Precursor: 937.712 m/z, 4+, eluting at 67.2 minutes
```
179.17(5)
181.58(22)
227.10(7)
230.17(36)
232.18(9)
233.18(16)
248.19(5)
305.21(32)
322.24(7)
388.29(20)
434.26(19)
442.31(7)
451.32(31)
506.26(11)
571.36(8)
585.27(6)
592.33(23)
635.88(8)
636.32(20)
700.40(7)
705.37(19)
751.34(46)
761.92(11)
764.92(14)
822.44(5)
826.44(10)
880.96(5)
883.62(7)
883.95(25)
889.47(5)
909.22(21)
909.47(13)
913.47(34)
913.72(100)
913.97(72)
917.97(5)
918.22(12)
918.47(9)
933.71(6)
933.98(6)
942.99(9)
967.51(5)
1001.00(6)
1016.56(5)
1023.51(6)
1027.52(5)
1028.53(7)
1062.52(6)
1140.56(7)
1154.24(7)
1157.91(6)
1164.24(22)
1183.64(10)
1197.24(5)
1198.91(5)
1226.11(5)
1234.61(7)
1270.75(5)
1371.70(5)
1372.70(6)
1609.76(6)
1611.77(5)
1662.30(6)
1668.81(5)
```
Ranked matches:
#1 [TMTpro]-EILESSSSDDEEC[Carbamidomethyl]PAEEHEEEK[TMTpro]EK[TMTpro], probability 0.60
Precursor neutral mass: 3746.819 Da
Annotation: 305.21: whole tag; 434.26: b1; 451.32: y1; 571.36: y4++; 635.88: y5++; 700.40: y6++; 889.47: y9-NH3++; 1234.61: b9-H2O; 1270.75: y5

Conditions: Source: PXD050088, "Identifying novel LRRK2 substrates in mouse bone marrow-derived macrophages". Sample species: Mus musculus. Experimental condition: material: bone marrow-derived macrophages. The enzyme used for digestion was trypsin. The instrument in this experiment was Orbitrap Eclipse; ions were fragmented by HCD.